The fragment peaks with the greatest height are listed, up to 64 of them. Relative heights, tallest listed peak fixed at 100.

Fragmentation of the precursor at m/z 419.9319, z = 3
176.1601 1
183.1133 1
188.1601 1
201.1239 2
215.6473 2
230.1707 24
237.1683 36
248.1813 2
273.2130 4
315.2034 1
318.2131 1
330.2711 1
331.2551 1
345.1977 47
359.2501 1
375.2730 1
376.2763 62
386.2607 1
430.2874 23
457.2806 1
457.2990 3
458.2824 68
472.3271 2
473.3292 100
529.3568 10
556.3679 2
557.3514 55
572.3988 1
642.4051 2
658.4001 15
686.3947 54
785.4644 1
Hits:
1) (tmt)-DIVEVPK(tmt) (99%)
Modifications: a TMT 6/10/11-plex tag on the N-terminus and a TMT 6/10/11-plex tag on K7; Theoretical neutral mass: 1256.7746 Da; Explained intensity: 95%; Bond coverage: 6 of 6; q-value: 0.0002; Organism: Drosophila melanogaster; Measured neutral mass: 1256.774 Da; Stretches of unproven order: none
Fragment ions: 230.1707 = intact tag, 237.1683 = y2^2, 345.1977 = b1, 359.2501 = y1-NH3, 376.2763 = y1, 430.2874 = a2, 457.2990 = y6^2, 458.2824 = b2, 473.3292 = y2, 529.3568 = a3, 557.3514 = b3, 572.3988 = y3, 658.4001 = a4, 686.3947 = b4, 785.4644 = b5

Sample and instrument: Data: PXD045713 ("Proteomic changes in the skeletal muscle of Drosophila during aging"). The origin of the sample is Drosophila melanogaster. Thoraces (50 per sample) homogenised in 8 M urea, LysC/trypsin digestion, TMT 10-plex labelling, pooled, basic pH reverse-phase fractionation, acidic pH C18 nanoLC-MS/MS on Orbitrap Fusion, data-dependent HCD. Sample details: run type: fraction series; strain: w1118; material: thorax (skeletal muscle), male; mixed conditions: age 1 week and 8 weeks; fraction: 11. The protease here was trypsin. Instrument and fragmentation method: Orbitrap Fusion, HCD.